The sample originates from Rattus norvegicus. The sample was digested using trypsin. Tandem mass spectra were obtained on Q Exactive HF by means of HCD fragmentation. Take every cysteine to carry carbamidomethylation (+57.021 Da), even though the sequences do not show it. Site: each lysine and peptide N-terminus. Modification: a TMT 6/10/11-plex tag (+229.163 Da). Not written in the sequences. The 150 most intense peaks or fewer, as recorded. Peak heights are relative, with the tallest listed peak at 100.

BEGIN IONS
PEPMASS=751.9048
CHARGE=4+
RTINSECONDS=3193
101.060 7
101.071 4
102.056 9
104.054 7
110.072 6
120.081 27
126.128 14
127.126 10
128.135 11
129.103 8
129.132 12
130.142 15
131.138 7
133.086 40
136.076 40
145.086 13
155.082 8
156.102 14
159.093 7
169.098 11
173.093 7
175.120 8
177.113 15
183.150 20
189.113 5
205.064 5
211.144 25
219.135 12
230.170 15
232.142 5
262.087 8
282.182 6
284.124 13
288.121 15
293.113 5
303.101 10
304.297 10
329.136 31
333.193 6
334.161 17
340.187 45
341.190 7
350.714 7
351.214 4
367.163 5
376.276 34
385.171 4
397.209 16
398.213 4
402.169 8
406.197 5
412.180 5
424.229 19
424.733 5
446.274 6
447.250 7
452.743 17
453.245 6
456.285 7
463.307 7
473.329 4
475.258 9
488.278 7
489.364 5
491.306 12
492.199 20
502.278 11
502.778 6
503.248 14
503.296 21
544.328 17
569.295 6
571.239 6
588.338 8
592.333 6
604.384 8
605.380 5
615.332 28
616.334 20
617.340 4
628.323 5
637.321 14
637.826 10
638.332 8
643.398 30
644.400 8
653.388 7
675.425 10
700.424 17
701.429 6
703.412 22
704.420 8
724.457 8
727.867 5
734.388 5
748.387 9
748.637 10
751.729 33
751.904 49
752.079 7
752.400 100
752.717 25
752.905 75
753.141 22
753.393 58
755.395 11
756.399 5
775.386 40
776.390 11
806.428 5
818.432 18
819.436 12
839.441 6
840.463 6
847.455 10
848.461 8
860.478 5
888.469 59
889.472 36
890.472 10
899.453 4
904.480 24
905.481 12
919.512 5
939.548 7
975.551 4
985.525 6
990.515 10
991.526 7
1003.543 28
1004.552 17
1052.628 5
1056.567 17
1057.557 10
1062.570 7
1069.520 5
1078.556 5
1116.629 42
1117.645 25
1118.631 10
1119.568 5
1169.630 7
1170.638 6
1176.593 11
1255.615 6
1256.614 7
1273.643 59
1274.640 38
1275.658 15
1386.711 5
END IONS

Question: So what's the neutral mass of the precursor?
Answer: 3003.590 Da = 4 × (m/z − 1.00728).

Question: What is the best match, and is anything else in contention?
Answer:
1) SNLVGM(+15.99)GVIPLEYLPGETADSLGLTGR (confidence 0.99)

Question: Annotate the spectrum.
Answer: imm E at 102.056, imm M at 104.054, reporter at 126.128, reporter at 127.126, reporter at 128.135, reporter at 129.132, reporter at 130.142, reporter at 131.138, imm Y at 136.076, y1 at 175.120, cleaved tag at 230.170, y2 at 232.142, internal GM(+15.99)G at 262.087, internal PGE at 284.124, internal GET at 288.121, y3 at 333.193, internal PLE at 340.187, internal PLE+i at 341.190, internal PGET at 385.171, internal LPGE at 397.209, internal LPGE+i at 398.213, internal LEY at 406.197, y4 at 446.274, internal PLEY at 503.248, y5 at 503.296, b3 at 544.328, internal PGETAD at 571.239, internal PLEYL at 616.334, internal PLEYL+i at 617.340, y13-H2O²⁺ at 628.323, y13²⁺ at 637.321, y13²⁺+i at 637.826, y13²⁺+2i at 638.332, b4 at 643.398, b4+i at 644.400, b5 at 700.424, b5+i at 701.429, y7 at 703.412, y7+i at 704.420, p⁴⁺ at 751.904, y15²⁺ at 775.386, y8 at 818.432, y8+i at 819.436, b6 at 847.455, b6+i at 848.461, b7 at 904.480, b7+i at 905.481, b8-CH4SO at 939.548, a8 at 975.551, b8-H2O at 985.525, y10 at 990.515, y10+i at 991.526, b8 at 1003.543, b8+i at 1004.552, b9-CH4SO at 1052.628, b9 at 1116.629, y11 at 1119.568, y12 at 1176.593, y13-H2O at 1255.615, y13-NH3 at 1256.614, y13 at 1273.643, y13+i at 1274.640, y14 at 1386.711

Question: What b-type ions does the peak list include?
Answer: b3, b4, b5, b6, b7, b8 and b9.

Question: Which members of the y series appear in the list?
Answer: y1, y2, y3, y4, y5, y7, y8, y10, y11, y12, y13, y14 and y15.

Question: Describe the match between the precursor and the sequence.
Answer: Calc. m/z 751.9020, error +3.7 ppm.

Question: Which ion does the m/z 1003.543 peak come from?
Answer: The peak at m/z 1003.543 is assigned to b8, which represents the first 8 residues (SNLVGMGV), charge 1+.